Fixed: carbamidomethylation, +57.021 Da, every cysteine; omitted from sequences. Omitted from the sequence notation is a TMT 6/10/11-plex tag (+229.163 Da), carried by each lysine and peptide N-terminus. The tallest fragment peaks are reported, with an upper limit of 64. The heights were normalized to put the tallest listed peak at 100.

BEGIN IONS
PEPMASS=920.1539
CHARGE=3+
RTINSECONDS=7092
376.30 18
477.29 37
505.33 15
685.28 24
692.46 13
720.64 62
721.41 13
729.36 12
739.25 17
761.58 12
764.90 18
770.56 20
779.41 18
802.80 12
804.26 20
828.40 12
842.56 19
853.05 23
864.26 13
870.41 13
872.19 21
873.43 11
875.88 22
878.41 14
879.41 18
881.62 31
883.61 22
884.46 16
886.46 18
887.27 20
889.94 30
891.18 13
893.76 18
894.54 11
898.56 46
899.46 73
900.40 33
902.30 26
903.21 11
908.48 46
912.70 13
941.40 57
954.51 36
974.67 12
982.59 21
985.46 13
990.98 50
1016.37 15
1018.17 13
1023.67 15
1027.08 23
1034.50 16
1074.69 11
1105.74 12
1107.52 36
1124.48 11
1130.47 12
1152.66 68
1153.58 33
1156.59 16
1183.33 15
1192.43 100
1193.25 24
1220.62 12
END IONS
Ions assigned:
ion	m/z
b21++	1192.43
b9	1152.66
b5	720.64
b16++	941.40
b17++	990.98
y2	477.29
b9 isotope	1153.58
b6	883.61
b15++	875.88
b7	982.59
y13++	804.26
y5	779.41
y1	376.30
b21-H2O++	1183.33
y6	878.41
y4	692.46
y8-H2O	1105.74
Assignment: NYGGVYVGLPSEAVNMVSSQTK
Confidence: 0.90
Alternatives: -
Modified residues: only the fixed ones
Formula: C116[13C]8H198N28[15N]2O38S
Calculated monoisotopic mass: 2757.4413 Da
Error: -0.5 ppm
Explained intensity: 38%
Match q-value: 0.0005
Source protein: Overexpressed in colon carcinoma 1 protein (OCC1, Q8TAD7)
Measured neutral mass: 2757.440 Da
Order not fixed by the main ion series: N1-V5, G8-L9, P10-N15, S19-Q20

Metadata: Organism: Homo sapiens. Sample details: fraction: 17. Digested with trypsin. Instrument used: Orbitrap Fusion Lumos. Fragmentation used: CID. MS2 resolution: low (0.5 m/z tolerance).